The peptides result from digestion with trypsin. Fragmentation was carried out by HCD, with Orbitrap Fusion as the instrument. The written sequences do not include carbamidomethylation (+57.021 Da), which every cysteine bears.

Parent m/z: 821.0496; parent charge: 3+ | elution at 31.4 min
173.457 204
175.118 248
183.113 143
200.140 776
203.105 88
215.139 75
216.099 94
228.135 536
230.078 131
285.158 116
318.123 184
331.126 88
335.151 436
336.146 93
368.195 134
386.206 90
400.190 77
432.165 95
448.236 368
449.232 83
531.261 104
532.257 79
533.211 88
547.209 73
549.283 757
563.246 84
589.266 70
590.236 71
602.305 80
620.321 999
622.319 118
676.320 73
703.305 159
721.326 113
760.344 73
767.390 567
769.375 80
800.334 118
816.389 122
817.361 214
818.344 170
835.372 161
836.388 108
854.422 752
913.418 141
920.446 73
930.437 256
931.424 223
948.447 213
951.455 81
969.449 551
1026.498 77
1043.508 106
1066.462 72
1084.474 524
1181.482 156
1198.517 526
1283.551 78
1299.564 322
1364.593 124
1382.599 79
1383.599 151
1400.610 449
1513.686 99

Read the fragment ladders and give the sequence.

Precursor neutral mass is 2460.127 Da (m/z 821.0496, charge state 3+).

We read the y series from the C-terminus, starting from water plus a proton (19.018):
y1 175.118: +156.100 = R
y2 335.151: +160.033 = C(+57.02)
y3 448.236: +113.085 = L/I
y4 549.283: +101.047 = T
y5 620.321: +71.038 = A
y6 767.390: +147.069 = F
y7 854.422: +87.032 = S
y8 969.449: +115.027 = D
y9 1084.474: +115.025 = D
y10 1198.517: +114.043 = N
y11 1299.564: +101.047 = T
y12 1400.610: +101.046 = T
y13 1513.686: +113.076 = L/I
Final y -> MH+: 947.45 = a gap, not read here

b ladder from the N-terminus, baseline proton = 1.007:
b2 228.135: +227.128 = perhaps A + R, or L/I + N, or Q + V (order unknown)
b3 285.158: +57.023 = G
b4 386.206: +101.048 = T
b? 721.326: +335.120 = a gap, not read here
b? 835.372: +114.046 = a gap consistent with N, or G + G
b? 948.447: +113.075 = L/I

What the steps support is [227.128]GT[335.120][114.046]LLTTNDDSFATLCR; they leave the rest open. I and L are not distinguished.

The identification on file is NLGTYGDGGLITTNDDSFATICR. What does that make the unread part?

NL weighs 227.127, for the gap of 227.128.
YGD weighs 335.112, for the gap of 335.120.
GG weighs 114.043, for the gap of 114.046.
Total: 2460.123 Da calculated, 2460.127 Da from the precursor.

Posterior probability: 99%
Labelled peaks:
- 620.32: y5
- 200.14: a2
- 549.28: y4
- 854.42: y7
- 767.39: y6
- 969.45: y8
- 228.14: b2
- 1198.52: y10
- 1084.47: y9
- 1400.61: y12
- 335.15: y2
- 448.24: y3
- 1299.56: y11
- 930.44: b10-H2O
- 175.12: y1
- 931.42: b10-NH3
- 817.36: b9-H2O
- 948.45: b10
- 318.12: y2-NH3
- 818.34: b9-NH3
- 835.37: b9
- 703.31: b7-H2O
- 1181.48: y10-NH3
- 1383.60: y12-NH3
- 368.20: b4-H2O
- 230.08: int. ND
- 285.16: b3
- 721.33: b7
- 1043.51: b11-H2O
- 531.26: b5-H2O
- 1513.69: y13
- 216.10: int. TN
- 386.21: b4
- 203.11: int. TT
- 331.13: int. TND
- 602.31: y5-H2O
- 1382.60: y12-H2O
- 532.26: y4-NH3
- 215.14: int. IT
- 920.45: a10
- 1066.46: y9-H2O
- 589.27: b6-NH3